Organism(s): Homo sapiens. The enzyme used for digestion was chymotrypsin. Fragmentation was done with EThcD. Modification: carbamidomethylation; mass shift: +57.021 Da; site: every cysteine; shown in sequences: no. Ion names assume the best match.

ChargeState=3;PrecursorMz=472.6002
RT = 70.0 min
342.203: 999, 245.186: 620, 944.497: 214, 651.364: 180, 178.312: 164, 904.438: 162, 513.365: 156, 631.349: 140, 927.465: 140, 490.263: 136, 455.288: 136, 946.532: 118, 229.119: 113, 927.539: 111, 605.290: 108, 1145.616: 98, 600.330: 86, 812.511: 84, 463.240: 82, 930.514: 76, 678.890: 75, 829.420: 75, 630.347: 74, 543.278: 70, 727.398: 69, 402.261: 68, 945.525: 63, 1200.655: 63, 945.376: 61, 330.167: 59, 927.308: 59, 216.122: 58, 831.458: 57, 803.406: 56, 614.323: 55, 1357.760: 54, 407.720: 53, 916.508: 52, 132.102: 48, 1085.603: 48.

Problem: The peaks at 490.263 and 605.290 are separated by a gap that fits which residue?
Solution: Observed 115.027, residue mass 115.027, matched to aspartate (D).

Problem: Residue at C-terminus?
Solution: It is leucine or isoleucine (L/I).

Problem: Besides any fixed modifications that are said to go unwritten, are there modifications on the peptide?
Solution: No, none.

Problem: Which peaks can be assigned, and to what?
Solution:
132.102: y1+ +L
513.365: z4+
812.511: z7+ +ALD
927.539: z8+ +D
1085.603: z10+ +AS
600.330: z11++ +N
490.263: c5+
605.290: c6+ +D
904.438: c9+ +ALD
1145.616: c11+ +KI
651.364: c12++ +R
1200.655: z11+H+

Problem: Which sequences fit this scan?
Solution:
#1 ISNASDALDKIRL (confident)